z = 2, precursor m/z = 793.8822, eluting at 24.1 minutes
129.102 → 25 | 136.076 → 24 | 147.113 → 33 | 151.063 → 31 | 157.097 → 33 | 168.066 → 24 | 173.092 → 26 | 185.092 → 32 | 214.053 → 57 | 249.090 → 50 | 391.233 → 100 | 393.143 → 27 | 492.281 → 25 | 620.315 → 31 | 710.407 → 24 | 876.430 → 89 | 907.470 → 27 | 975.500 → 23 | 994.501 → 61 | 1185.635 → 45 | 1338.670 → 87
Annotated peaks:
y_1 147.11
y_3 391.23
y_4 492.28
y_8 907.47
y_9 994.50
y_13 1338.67
b_2 249.09
b_4 393.14
y_1-H2O 129.10
b_2-CH4SO 185.09
int. AT 173.09
Best candidate: TM[Oxidation]GSTVSAC[Carbamidomethyl]LATPFK
Estimated probability: 0.99
Mods: oxidation on M2 and carbamidomethylation on C9 | Molecular formula: C67H111N17O23S2 | Precursor mass error: +1.2 ppm | Share of listed intensity explained: 56% | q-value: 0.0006 | Order not shown by the fragments: T1-M2, G3-S4, T5-V6, A8-A11, P13-F14

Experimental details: Sample conditions: material: biological traces on historical clothing; extract: SDS-PAGE single band, trypsin digest. The proteins had been digested by trypsin. Which instrument? Orbitrap Astral.